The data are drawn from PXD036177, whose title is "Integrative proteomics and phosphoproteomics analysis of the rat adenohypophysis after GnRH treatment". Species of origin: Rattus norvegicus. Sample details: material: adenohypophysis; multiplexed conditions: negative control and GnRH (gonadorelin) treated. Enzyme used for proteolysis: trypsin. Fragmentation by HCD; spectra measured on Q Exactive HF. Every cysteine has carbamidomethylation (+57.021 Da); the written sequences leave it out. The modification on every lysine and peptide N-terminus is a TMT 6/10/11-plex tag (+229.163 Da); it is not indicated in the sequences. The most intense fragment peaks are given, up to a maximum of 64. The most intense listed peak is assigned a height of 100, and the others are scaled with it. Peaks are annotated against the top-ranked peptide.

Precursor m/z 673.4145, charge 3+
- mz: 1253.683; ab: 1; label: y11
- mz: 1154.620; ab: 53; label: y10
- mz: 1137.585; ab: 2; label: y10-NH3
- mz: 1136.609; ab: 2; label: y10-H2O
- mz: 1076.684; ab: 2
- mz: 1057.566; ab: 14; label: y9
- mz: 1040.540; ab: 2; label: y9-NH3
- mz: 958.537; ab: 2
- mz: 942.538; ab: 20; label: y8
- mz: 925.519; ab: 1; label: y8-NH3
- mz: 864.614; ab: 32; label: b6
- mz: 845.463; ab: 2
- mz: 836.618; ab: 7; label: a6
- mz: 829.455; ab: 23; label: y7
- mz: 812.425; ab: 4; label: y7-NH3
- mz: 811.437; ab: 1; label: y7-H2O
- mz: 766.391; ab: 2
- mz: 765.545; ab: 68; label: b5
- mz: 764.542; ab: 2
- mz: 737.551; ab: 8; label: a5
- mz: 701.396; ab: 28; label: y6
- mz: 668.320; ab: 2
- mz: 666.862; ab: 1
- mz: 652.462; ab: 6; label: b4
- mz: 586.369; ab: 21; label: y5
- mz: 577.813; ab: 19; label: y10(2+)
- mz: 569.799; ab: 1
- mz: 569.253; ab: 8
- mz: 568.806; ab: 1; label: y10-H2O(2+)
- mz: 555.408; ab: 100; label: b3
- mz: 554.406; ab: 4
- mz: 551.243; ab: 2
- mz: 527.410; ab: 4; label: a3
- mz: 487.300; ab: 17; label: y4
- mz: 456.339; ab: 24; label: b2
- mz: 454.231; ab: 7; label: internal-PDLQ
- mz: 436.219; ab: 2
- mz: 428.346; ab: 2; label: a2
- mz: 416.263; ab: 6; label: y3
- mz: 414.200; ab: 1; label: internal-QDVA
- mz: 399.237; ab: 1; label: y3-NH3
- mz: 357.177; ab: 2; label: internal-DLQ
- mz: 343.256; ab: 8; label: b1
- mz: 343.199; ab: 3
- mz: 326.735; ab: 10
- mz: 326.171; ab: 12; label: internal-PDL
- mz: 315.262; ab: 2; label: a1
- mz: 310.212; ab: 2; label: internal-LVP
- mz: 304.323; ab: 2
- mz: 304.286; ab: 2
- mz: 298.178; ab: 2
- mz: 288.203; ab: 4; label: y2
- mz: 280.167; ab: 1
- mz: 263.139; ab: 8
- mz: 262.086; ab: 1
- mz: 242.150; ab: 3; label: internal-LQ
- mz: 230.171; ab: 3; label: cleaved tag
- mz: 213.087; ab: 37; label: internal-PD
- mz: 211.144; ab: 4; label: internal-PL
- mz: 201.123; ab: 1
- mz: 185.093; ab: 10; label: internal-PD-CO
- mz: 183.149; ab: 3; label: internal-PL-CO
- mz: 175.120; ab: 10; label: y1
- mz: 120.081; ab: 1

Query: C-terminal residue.
Arginine, written R.

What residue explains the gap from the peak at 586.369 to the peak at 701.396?
The difference is 115.027, which corresponds to aspartate (D), residue mass 115.027.

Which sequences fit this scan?
LLVPLVPDLQDVAQLR (0.99)

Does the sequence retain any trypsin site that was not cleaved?
No, none.

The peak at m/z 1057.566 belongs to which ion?
At m/z 1057.566 the ion is y9, which denotes the last 9 residues (DLQDVAQLR), charge 1+.

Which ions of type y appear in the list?
y1, y2, y3, y4, y5, y6, y7, y8, y9, y10 and y11.